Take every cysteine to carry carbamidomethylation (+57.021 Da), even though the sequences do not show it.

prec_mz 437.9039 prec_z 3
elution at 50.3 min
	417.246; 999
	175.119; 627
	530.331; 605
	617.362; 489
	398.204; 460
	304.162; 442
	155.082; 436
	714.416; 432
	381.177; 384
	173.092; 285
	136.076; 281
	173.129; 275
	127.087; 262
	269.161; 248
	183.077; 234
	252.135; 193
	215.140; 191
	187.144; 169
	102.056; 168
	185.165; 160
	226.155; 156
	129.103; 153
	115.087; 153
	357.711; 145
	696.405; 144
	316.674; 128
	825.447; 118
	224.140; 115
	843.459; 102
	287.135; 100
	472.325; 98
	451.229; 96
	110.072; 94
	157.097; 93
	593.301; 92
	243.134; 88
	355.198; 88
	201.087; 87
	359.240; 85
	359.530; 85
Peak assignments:
175.119	y1+ +R
304.162	y2+ +E
417.246	y3+ +L
530.331	y4+ +L
617.362	y5+ +S
714.416	y6+ +P
357.711	y6++
843.459	y7+ +E
201.087	b2+ +EA
287.135	y2-NH3+
696.405	y6-H2O+
825.447	y7-H2O+
183.077	b2-H2O+
451.229	b4-H2O+
102.056	a1+
173.092	a2+
215.140	int LE-CO
243.134	int LE
269.161	int PK[+43.0058]
398.204	int PK[+43.0058]E
Putative peptide: EAPK[+43.0058]EPSLLER (high)
Molecular formula: C56H94N16O20 | Precursor error: +5.2 ppm | Intensity explained: 63% | Protein: Acetyl-CoA decarbonylase/synthase complex subunit alpha (cdhA, A0A2L1C7U5) | Residues: 769-779 | Taxon: Methanococcus maripaludis | Order not fixed by the main ion series: E1-A2, P3-K4

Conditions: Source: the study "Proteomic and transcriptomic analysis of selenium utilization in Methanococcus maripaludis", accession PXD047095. The analysed material came from Methanococcus maripaludis. Conditions of this sample: strain: JJ (DSM 2067); genome: CP026606; material: cells; medium: McSe medium. The sample was digested using trypsin. The instrument in this experiment was Q Exactive; ions were fragmented by HCD.